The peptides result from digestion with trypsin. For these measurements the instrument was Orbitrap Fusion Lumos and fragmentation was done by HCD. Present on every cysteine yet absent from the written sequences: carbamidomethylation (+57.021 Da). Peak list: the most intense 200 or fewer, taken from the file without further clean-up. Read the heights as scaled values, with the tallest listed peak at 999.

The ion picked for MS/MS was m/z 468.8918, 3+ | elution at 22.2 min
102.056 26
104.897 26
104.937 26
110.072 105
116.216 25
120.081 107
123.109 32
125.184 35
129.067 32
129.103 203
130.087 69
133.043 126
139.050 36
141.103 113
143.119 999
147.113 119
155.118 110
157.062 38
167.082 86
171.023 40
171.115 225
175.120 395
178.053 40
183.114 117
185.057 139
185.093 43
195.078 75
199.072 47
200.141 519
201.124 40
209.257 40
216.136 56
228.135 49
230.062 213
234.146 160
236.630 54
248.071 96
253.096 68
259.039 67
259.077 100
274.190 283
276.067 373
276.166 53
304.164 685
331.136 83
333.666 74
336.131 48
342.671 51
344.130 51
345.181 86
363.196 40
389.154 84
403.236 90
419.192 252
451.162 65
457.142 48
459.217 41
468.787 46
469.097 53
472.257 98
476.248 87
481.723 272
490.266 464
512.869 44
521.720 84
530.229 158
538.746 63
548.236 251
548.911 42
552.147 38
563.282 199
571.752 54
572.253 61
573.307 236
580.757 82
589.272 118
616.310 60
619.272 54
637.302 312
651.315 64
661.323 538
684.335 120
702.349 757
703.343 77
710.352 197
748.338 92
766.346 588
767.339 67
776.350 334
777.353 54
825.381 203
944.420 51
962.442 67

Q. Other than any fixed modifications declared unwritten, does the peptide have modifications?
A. No modification to report.

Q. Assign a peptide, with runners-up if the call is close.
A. NITNHDFSNQSK
Chance of being right: 99%

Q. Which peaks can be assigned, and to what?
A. 147.113 [y1], 234.146 [y2], 476.248 [y4], 563.282 [y5], 710.352 [y6], 825.381 [y7], 962.442 [y8], 481.723 [y8^2], 538.746 [y9^2], 589.272 [y10^2], 228.135 [b2], 129.103 [y1-18], 130.087 [y1-17], 216.136 [y2-18], 345.181 [y3-17], 459.217 [y4-17], 944.420 [y8-18], 530.229 [y9-17^2], 580.757 [y10-17^2], 637.302 [y11-17^2], 200.141 [a2], 110.072 [H immonium], 120.081 [F immonium]
Probably mixed in: CDLEDER (2+, m/z 468.69): 175.120 [y1], 276.067 [b2], 304.164 [y2], 389.154 [b3], 419.192 [y3], 548.236 [y4], 661.323 [y5], 776.350 [y6]